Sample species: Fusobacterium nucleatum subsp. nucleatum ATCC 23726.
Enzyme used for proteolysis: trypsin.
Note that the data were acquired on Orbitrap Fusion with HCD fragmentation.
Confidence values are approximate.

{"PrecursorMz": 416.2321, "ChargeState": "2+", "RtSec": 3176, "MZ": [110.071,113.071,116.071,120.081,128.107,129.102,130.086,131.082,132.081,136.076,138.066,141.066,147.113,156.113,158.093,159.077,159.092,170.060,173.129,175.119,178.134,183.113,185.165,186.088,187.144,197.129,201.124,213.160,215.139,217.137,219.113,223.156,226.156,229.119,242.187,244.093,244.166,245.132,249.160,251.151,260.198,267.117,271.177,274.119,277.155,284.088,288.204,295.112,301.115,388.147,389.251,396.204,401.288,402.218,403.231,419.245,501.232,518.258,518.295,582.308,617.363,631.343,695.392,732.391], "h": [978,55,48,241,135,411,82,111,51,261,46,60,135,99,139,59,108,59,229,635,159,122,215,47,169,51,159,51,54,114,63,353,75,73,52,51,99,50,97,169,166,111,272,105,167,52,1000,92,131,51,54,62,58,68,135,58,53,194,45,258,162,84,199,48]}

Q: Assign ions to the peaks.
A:
mz,ion
288.204,y2
175.119,y1
271.177,y2-17
173.129,a2
518.258,y4
201.124,b2
158.093,y1-17
403.231,y3
183.113,b2-18
631.343,y5
501.232,y4-17
732.391,y6

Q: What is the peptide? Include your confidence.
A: VTIN(deam)DLR (confident, 99%)

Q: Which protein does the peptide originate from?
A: Formate--tetrahydrofolate ligase (fhs, Q8RHF4), residues 496 to 502.

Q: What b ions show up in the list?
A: b2.

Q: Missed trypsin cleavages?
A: Zero.

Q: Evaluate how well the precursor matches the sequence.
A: The calculated m/z comes out at 416.2322, for an error of -0.2 ppm.